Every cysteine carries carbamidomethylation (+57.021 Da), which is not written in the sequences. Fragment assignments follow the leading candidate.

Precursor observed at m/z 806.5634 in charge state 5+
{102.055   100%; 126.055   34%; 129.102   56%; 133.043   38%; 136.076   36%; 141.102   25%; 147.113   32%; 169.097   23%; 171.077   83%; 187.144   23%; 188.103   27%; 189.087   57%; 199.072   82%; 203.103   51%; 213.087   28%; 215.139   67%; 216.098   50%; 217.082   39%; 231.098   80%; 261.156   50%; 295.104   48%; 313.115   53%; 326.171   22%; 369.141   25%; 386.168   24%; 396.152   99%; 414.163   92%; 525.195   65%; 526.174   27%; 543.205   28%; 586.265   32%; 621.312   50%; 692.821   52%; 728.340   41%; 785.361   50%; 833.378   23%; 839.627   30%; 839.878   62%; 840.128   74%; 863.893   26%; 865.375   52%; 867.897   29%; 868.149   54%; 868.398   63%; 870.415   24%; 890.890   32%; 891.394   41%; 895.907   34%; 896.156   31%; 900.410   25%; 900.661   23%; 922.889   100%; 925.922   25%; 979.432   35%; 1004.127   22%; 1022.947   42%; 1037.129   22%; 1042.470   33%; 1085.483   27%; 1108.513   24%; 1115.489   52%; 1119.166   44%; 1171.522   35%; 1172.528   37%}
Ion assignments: 102.055 = a1; 129.102 = y1-H2O; 133.043 = imm. C(cam); 136.076 = imm. Y; 147.113 = y1; 187.144 = int LT-CO; 188.103 = int NT-CO; 189.087 = a2; 199.072 = b2-H2O; 203.103 = int TE-CO; 213.087 = int TE-H2O; 215.139 = int LT; 216.098 = int NT; 217.082 = b2; 231.098 = int TE; 261.156 = y2; 313.115 = b3-H2O; 414.163 = b4-H2O; 543.205 = b5-H2O; 586.265 = y8++; 692.821 = y10++; 728.340 = y11++; 785.361 = y12++; 833.378 = y13-CH4SO++; 865.375 = y13++; 890.890 = y14-CH4SO++; 891.394 = y14-CH4SO++ isotope; 900.410 = b15++; 922.889 = y14++; 979.432 = y15++; 1004.127 = y24+++; 1022.947 = y16++; 1042.470 = y25+++; 1085.483 = y26+++; 1115.489 = y18++; 1119.166 = y27+++; 1171.522 = y8; 1172.528 = y8 isotope
Shortlist:
  ESNTELTEDCEIKHLGQSLDCNANVYM(ox)RPW(diox)ENK (fair)
  ESNTELTEDCEIKHLGQSLDCNANVYMRP(ox)W(diox)ENK (speculative)
These differ only in where the modification sits.
From protein: HMW kininogen-II (Kng2, Q6S9I3)
Species: Mus musculus
Observed mass: 4027.781 Da

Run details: The sample analysed here came from Mus musculus. The sample: material: blood plasma. Digestion was done with trypsin. Fragmentation = HCD.